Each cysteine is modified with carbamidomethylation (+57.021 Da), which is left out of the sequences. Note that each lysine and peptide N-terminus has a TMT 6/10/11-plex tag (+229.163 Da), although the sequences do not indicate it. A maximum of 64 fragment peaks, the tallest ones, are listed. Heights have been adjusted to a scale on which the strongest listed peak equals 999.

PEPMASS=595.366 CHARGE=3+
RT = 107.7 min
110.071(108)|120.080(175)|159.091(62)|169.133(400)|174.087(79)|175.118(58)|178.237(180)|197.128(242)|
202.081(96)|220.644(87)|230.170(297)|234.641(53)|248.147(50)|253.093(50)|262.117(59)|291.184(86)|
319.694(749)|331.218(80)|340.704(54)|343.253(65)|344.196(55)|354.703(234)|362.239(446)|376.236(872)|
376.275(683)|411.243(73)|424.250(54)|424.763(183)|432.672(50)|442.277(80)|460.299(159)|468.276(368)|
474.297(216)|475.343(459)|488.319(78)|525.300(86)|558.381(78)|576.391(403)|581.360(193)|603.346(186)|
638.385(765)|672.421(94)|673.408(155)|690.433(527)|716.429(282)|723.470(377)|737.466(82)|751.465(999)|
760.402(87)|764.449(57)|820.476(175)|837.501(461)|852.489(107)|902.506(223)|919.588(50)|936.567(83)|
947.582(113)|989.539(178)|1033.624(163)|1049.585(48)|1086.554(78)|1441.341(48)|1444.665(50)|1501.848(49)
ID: THLGLPVFNTVK
Estimated confidence: 99%
Monoisotopic mass: 1783.0762 Da
Bond coverage: 11 of 11
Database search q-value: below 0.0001
Protein: Succinate--CoA ligase [ADP/GDP-forming] subunit alpha, mitochondrial (SUCLG1, A0ABI7VZX1)
Protein positions: 94-105
Order taken from the database: none
Annotated peaks:
110.071(108) = imm. H|120.080(175) = imm. F|159.091(62) = unknown|169.133(400) = int PV-CO|174.087(79) = unknown|175.118(58) = unknown|178.237(180) = unknown|197.128(242) = int PV|
202.081(96) = unknown|220.644(87) = unknown|230.170(297) = tag ion|234.641(53) = b2++|248.147(50) = unknown|253.093(50) = unknown|262.117(59) = int FN|291.184(86) = b3++|
319.694(749) = b4++|331.218(80) = b1+|340.704(54) = unknown|343.253(65) = unknown|344.196(55) = int PVF|354.703(234) = unknown|362.239(446) = unknown|376.236(872) = b5++|
376.275(683) = y1+|411.243(73) = unknown|424.250(54) = unknown|424.763(183) = b6++|432.672(50) = unknown|442.277(80) = unknown|460.299(159) = unknown|468.276(368) = b2+|
474.297(216) = b7++|475.343(459) = y2+|488.319(78) = unknown|525.300(86) = unknown|558.381(78) = y3-H2O+|576.391(403) = y3+|581.360(193) = b3+|603.346(186) = unknown|
638.385(765) = b4+|672.421(94) = y4-H2O+|673.408(155) = y4-NH3+|690.433(527) = y4+|716.429(282) = unknown|723.470(377) = a5+|737.466(82) = unknown|751.465(999) = b5+|
760.402(87) = unknown|764.449(57) = unknown|820.476(175) = y5-NH3+|837.501(461) = y5+|852.489(107) = unknown|902.506(223) = unknown|919.588(50) = a7+|936.567(83) = y6+|
947.582(113) = b7+|989.539(178) = unknown|1033.624(163) = y7+|1049.585(48) = unknown|1086.554(78) = unknown|1441.341(48) = unknown|1444.665(50) = unknown|1501.848(49) = unknown

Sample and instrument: organism=Felis catus. Conditions of this sample: material: kidney cortex. The protease here was trypsin. MS used: Orbitrap Fusion Lumos.